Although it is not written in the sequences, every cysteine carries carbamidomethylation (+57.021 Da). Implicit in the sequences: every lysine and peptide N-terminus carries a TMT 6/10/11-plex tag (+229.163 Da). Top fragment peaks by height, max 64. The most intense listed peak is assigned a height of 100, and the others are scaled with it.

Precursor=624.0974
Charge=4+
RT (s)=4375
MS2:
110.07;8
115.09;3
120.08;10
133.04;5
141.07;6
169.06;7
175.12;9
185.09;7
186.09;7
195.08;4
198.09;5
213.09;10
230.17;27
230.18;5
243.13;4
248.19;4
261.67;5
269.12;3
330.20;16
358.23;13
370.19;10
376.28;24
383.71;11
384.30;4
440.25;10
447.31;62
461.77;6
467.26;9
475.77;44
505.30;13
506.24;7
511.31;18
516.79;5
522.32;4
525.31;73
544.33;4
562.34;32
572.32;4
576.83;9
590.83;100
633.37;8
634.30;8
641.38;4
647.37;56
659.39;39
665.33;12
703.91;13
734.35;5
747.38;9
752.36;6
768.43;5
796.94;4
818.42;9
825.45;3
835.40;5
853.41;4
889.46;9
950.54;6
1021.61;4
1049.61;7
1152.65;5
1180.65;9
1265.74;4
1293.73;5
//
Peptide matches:
1. NRHEIAVMLLEGGANPDAK, probability 99%
Modified residues: only the fixed ones; Formula: C102[13C]8H183N29[15N]2O32S; Monoisotopic mass: 2492.3575 Da; Backbone bonds with an ion: 14 of 18; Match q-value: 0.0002; Taxon: Homo sapiens; Observed mass: 2492.360 Da
Assigned peaks:
ion	m/z
y1	376.28
y2	447.31
y3	562.34
y4	659.39
y4++	330.20
b4++	383.71
b5++	440.25
b6	950.54
b6++	475.77
b7	1049.61
b7++	525.31
b8	1180.65
b8++	590.83
b9	1293.73
b9++	647.37
b10++	703.91
b11++	768.43
b12++	796.94
b13++	825.45
y3-H2O	544.33
y4-H2O	641.38
b6-NH3++	467.26
b7-NH3++	516.79
a7	1021.61
a8	1152.65
a9	1265.74
internal PD-CO	185.09
internal AN	186.09
internal PD	213.09
internal EI	243.13
imm H	110.07
intact tag	230.17
Looks chimeric with: QFCSTQAALQAMER (3+, m/z 623.98): y1 175.12, b2 505.30, y4 506.24, y5 634.30, b3 665.33, y6 747.38, b4 752.36, y7 818.42, b5 853.41, y8 889.46

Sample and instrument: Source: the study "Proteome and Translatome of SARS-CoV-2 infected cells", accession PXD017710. Source species: Homo sapiens. Cleavage enzyme: trypsin. These are HCD spectra acquired on Q Exactive HF.